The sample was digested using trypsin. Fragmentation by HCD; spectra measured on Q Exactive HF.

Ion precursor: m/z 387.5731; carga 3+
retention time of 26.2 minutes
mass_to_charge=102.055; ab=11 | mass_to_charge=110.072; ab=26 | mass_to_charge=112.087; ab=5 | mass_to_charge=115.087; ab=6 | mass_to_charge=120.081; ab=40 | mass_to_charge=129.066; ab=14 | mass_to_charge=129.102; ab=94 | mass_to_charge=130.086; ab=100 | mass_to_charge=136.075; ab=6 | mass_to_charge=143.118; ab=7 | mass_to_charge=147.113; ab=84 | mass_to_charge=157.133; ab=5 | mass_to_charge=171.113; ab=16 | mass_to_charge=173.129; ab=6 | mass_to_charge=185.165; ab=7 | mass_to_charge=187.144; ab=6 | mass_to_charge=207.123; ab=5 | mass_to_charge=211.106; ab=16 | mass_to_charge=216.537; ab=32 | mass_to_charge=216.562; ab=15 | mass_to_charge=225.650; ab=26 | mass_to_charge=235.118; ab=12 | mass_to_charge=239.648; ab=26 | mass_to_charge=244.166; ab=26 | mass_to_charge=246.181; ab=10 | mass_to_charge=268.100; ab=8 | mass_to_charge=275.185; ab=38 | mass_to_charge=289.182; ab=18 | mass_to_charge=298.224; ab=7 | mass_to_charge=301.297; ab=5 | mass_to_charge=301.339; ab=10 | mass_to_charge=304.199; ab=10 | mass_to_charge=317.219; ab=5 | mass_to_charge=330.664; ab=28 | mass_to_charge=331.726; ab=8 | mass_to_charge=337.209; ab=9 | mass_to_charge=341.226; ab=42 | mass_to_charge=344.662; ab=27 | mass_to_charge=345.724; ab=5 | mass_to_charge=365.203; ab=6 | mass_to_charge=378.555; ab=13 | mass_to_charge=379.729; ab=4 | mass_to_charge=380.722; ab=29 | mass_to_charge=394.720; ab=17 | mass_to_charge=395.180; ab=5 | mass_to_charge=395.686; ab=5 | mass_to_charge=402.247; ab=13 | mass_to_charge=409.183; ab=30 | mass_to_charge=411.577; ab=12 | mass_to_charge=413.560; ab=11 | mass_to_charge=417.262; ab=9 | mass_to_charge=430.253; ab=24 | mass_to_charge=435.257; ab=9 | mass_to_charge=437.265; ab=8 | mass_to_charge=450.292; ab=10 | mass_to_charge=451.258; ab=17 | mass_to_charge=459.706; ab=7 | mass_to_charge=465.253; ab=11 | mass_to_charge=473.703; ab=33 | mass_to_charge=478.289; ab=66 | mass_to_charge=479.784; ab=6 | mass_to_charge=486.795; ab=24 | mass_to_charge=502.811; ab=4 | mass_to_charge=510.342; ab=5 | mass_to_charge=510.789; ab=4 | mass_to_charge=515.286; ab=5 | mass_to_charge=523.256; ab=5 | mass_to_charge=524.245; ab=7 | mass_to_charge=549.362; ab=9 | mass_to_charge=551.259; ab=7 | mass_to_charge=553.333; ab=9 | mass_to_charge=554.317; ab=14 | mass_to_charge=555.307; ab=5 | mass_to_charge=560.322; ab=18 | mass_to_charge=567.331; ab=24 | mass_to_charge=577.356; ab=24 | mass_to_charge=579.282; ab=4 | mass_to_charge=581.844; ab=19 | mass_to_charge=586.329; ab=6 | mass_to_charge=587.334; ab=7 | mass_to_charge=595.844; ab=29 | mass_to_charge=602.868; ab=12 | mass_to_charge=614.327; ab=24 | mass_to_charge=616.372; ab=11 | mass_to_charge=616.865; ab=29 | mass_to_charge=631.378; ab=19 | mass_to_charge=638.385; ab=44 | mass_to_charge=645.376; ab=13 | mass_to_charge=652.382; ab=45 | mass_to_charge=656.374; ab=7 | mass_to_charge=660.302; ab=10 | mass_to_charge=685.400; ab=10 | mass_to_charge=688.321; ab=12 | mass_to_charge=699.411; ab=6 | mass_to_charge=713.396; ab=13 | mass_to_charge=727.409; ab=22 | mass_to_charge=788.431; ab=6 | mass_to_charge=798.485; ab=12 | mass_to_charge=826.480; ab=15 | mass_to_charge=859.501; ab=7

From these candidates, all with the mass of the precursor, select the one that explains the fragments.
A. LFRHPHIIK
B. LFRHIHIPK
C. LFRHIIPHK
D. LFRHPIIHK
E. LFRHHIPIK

Option: A; peptide: LFRHPHIIK. b and y ions with a match: 9 for A, 5 for B, 4 for C, 5 for D and 5 for E.

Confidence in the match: firm
Identified fragments:
110.072: immonium H
112.087: immonium R-NH3
120.081: immonium F
129.102: y1-H2O
130.086: y1-NH3
147.113: y1
187.144: y3^2
304.199: y5^2
394.720: b6^2
417.262: b3
451.258: b7^2
510.342: y4
554.317: b4
788.431: b6
Probable second peptide in the scan: LARHVLTGREVAVK, 4+, precursor 387.99. Ions: y2 246.181, y3 317.219, b4 478.289, b5 577.356, y8 859.501